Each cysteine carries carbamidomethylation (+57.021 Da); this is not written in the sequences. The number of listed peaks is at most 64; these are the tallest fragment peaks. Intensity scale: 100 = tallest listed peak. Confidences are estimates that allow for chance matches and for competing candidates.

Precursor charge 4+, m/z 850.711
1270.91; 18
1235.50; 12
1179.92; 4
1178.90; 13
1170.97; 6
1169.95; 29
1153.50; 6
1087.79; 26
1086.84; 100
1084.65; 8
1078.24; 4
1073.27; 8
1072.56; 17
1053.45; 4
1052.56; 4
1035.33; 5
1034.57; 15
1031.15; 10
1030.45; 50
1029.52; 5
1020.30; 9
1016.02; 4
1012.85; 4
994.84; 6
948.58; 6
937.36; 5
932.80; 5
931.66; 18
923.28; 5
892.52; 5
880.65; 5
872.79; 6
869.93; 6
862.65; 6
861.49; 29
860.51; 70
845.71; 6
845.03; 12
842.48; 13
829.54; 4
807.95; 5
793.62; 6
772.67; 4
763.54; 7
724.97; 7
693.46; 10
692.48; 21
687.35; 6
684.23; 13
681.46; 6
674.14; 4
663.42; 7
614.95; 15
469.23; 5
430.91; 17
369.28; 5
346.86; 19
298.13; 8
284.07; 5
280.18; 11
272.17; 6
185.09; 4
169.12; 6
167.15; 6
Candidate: WLEEQAPERVPARIPGTGALPSLAPAPGTYVR, 90%
Molecular formula: C154H243N43O44; Monoisotopic mass: 3398.8099 Da; Precursor neutral mass: 3398.815 Da; Residues whose order the peaks leave open: W1-L2, E3-G18, P21-S22, P27-R32
Annotated peaks: 1086.84 -> b20 2+, 860.51 -> y8, 1030.45 -> b19 2+, 1169.95 -> b22-H2O 2+, 861.49 -> y8 isotope, 692.48 -> y6, 346.86 -> y6 2+, 931.66 -> y9, 1270.91 -> b24 2+, 430.91 -> y8 2+, 1034.57 -> y30 3+, 614.95 -> y12 2+, 1178.90 -> b22 2+, 842.48 -> y8-H2O, 1235.50 -> b23 2+, 693.46 -> y6 isotope, 763.54 -> y7, 272.17 -> a2, 994.84 -> b18 2+, 932.80 -> y9 isotope

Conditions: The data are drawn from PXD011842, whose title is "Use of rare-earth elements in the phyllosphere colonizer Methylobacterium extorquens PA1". Biological source: Methylorubrum extorquens PA1. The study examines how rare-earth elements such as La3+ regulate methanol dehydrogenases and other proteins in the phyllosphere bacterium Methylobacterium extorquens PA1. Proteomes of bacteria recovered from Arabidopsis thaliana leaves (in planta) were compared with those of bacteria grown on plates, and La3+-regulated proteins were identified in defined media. Sample conditions: strain: PA1; material: bacterial cells; setting: in planta (Arabidopsis thaliana phyllosphere). Enzyme used for proteolysis: trypsin. The instrument in this experiment was Orbitrap Fusion; ions were fragmented by HCD. Fragment tolerance: 0.5 m/z.